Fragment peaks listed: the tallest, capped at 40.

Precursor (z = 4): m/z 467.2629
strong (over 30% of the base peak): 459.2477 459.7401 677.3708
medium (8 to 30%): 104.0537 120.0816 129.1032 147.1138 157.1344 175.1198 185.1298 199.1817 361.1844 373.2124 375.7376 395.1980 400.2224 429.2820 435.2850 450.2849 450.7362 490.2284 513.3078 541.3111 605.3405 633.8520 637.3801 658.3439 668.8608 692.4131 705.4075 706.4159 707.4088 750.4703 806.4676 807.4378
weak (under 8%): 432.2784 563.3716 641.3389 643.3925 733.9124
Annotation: 175.12 (y1) | 361.18 (y3) | 490.23 (y4) | 541.31 (y9²⁺) | 605.34 (y10²⁺) | 633.85 (y11²⁺) | 677.37 (y12²⁺) | 733.91 (y13²⁺) | 400.22 (b4) | 513.31 (b5) | 668.86 (y12-NH3²⁺)
Potential peptides:
- KGDVISGQIRPPKEGER | very high
Mods: none; Explained intensity: 27%; Cleavages seen: 8 of 16; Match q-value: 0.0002; Source protein: Transcription termination factor Rho (rho, A0A4V0YRD9); Protein positions: 93-109; Residues the ladder does not order: K1-V4, I9-K13, G15-E16
Likely co-fragmented peptide: QDELFRK (2+, m/z 468.25): 147.11 (y1) | 450.28 (y3) | 563.37 (y4) | 692.41 (y5) | 807.44 (y6)

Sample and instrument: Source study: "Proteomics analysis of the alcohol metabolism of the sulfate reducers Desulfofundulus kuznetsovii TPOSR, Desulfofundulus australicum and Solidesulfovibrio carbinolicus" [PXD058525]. Recorded for this sample: material: cells; genotype: wild type; treatment: electron donor: methanol; dose: 20 mM; medium: sulfate basal medium with cobalt and vitamin B12; time: mid-exponential phase. Enzymatic digestion was performed using trypsin. Fragmentation: HCD; instrument: Orbitrap Exploris 480.